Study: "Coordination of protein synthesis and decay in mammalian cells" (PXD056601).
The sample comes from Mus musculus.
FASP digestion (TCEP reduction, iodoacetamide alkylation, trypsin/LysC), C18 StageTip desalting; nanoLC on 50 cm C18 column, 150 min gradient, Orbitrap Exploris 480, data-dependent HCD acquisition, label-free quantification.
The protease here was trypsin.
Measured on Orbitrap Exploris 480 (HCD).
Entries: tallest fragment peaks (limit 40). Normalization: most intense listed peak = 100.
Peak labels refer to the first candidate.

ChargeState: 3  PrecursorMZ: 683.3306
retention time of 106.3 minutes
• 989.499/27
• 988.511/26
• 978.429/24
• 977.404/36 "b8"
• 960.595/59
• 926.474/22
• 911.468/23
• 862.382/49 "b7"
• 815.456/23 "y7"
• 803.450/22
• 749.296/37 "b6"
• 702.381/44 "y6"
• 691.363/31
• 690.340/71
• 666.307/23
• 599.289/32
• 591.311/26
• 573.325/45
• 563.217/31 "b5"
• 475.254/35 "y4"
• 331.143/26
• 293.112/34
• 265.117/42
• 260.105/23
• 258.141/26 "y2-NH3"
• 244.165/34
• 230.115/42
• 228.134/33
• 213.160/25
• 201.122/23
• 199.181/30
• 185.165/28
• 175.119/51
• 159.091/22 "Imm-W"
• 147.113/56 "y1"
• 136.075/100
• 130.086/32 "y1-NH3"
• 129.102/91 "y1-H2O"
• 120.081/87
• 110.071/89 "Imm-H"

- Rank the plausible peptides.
  1) (pyro)-QAQDHWLDQQLNIAEQK	0.99

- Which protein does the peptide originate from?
  Serine/threonine-protein phosphatase CPPED1 (Cpped1, Q8BFS6), residues 179 to 195.